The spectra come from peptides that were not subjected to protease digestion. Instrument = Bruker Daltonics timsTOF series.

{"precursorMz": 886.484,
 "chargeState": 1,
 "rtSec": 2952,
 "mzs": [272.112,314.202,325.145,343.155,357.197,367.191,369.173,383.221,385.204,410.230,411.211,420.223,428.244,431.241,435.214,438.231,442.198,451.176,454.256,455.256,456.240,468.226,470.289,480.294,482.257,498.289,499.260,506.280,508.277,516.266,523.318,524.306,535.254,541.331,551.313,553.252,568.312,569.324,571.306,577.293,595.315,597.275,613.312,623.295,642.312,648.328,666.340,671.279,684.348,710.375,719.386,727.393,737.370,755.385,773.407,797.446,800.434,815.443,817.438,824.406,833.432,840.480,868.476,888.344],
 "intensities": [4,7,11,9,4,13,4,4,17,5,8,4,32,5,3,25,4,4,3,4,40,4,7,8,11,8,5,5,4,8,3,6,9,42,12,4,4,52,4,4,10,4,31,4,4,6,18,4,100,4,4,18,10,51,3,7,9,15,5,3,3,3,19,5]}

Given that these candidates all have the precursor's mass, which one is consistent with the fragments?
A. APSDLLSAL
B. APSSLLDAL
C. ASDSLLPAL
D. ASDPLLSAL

It's B: APSSLLDAL. How many b and y ions does each candidate match? 3 for A, 7 for B, 3 for C and 3 for D.

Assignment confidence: high, 99%
Ions assigned: internal-SLL at 314.202 | b4-H2O+ at 325.145 | b4+ at 343.155 | internal-PSSL at 385.204 | a5+ at 428.244 | y4+ at 431.241 | b5-H2O+ at 438.231 | b5+ at 456.240 | internal-PSSLL at 498.289 | a6+ at 541.331 | b6-H2O+ at 551.313 | b6+ at 569.324 | internal-PSSLLD at 613.312 | b7-H2O+ at 666.340 | b7+ at 684.348 | a8+ at 727.393 | b8-H2O+ at 737.370 | b8+ at 755.385 | y8+ at 815.443 | precursor-H2O+ at 868.476